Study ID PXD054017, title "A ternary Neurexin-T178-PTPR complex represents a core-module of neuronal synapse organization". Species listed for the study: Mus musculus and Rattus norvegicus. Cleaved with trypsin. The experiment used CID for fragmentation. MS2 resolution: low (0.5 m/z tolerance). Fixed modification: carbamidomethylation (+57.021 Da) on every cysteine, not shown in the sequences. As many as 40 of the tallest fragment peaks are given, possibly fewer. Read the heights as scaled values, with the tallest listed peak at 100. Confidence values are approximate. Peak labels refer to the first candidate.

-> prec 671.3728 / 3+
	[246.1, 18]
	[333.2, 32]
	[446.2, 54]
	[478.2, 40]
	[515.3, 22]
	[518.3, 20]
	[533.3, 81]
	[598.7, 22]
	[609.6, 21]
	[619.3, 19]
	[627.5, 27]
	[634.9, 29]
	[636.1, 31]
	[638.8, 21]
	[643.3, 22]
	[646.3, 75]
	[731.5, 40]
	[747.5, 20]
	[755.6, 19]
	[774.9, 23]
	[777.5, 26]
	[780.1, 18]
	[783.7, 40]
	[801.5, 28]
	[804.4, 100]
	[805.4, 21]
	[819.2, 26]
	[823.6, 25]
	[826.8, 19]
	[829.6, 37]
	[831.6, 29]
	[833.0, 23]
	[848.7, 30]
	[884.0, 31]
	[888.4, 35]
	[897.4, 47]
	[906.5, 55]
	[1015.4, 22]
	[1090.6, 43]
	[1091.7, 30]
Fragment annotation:
246.1  y(2)
333.2  y(3)
446.2  y(4)
533.3  y(5)
646.3  y(6)
747.5  y(7)
804.4  y(15)++
833.0  y(16)++
906.5  y(17)++
518.3  b(5)
619.3  b(6)
783.7  b(15)++
884.0  b(17)++
515.3  y(5)-H2O
731.5  b(14)-H2O++
774.9  b(15)-H2O++
831.6  b(16)-H2O++
Best hit: TVFGITTVLTMTTLSISAR
Chance of being right: 99%
Lower-ranked matches: none
Formula: C89H154N22O28S | Calculated mass: 2011.1024 Da | Bond coverage: 11 of 18 | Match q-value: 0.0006 | Residues the ladder does not order: T1-V2, T7-T12, A18-R19